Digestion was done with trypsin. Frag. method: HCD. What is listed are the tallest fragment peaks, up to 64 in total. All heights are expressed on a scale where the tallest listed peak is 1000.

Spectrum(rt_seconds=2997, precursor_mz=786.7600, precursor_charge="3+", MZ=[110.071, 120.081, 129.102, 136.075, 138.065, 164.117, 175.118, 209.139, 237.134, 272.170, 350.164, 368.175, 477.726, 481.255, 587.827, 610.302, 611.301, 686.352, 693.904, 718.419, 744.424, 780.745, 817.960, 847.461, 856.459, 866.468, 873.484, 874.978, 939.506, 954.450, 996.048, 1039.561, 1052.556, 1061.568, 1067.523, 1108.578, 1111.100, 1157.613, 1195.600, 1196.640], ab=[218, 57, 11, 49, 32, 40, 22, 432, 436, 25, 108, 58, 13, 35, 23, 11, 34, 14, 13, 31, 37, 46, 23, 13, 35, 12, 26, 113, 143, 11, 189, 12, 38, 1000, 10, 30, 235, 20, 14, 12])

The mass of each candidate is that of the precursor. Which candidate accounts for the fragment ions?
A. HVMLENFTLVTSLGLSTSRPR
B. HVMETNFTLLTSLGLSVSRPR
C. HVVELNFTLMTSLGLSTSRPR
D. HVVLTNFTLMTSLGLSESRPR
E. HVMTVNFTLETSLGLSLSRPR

Option: A; peptide: HVMLENFTLVTSLGLSTSRPR. b and y ions matched in the spectrum: 16 for A, 7 for B, 7 for C, 5 for D and 7 for E.

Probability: 99%
Peak labels: immonium H at 110.071, immonium F at 120.081, y1 at 175.118, a2 at 209.139, b2 at 237.134, y2 at 272.170, b3-18 at 350.164, b3 at 368.175, b8-18^2 at 477.726, b4 at 481.255, y11^2 at 587.827, b5 at 610.302, y6-17 at 686.352, y13^2 at 693.904, y14^2 at 744.424, precursor-18^3 at 780.745, y15^2 at 817.960, y8-17 at 856.459, y16-17^2 at 866.468, y8 at 873.484, y16^2 at 874.978, y17^2 at 939.506, b8-18 at 954.450, y18^2 at 996.048, y19-18^2 at 1052.556, y19^2 at 1061.568, b9-18 at 1067.523, y20^2 at 1111.100, y11-17 at 1157.613